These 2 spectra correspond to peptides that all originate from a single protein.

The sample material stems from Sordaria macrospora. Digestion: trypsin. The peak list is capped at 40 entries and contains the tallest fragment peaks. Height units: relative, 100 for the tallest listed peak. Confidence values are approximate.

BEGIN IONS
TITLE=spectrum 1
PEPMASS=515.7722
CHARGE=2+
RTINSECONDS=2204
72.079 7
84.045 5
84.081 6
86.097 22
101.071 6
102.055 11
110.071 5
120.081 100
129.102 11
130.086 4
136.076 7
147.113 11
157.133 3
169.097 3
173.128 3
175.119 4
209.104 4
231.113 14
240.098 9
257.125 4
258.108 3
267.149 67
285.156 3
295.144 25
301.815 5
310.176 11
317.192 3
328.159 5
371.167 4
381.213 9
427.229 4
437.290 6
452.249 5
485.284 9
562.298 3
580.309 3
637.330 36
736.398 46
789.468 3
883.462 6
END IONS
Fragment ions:
mz,ion
72.08,imm V
84.05,imm Q-NH3
84.08,imm K-NH3
101.07,imm Q
120.08,imm F
129.10,y1-H2O
130.09,y1-NH3
136.08,imm Y
147.11,y1
257.13,internal GQA
267.15,a2
285.16,internal VGQ
295.14,b2
310.18,y2
328.16,internal GQAA
381.21,y3
452.25,y4
580.31,y5
637.33,y6
736.40,y7
883.46,y8
Top candidate: FFVGQAAYK (99%)

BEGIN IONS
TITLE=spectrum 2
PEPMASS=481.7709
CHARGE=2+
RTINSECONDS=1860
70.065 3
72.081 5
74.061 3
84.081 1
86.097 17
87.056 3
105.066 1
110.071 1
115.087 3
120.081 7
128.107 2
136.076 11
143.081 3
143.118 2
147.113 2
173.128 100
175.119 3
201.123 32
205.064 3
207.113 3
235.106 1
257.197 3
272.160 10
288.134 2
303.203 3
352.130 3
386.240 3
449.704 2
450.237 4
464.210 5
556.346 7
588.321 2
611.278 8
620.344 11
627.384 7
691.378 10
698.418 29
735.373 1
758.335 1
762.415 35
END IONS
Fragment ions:
mz,ion
72.08,imm V
84.08,imm K-NH3
86.10,imm L/I
115.09,internal AA-CO
143.08,internal AA
147.11,y1
173.13,a2
201.12,b2
205.06,internal M[Oxidation]G
272.16,b3
303.20,y3
386.24,y4-CH4SO
450.24,y4
556.35,y6-CH4SO
620.34,y6
627.38,y7-CH4SO
691.38,y7
698.42,y8-CH4SO
762.42,y8
Top candidate: SIAAGLM[Oxidation]GVK (99%)

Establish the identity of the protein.
Putative tetrahydroxynaphthalene reductase (teh, A7DWM4).

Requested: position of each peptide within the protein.
FFVGQAAYK (128-136), SIAAGLMGVK (149-158).

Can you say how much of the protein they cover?
19/268 residues (7%).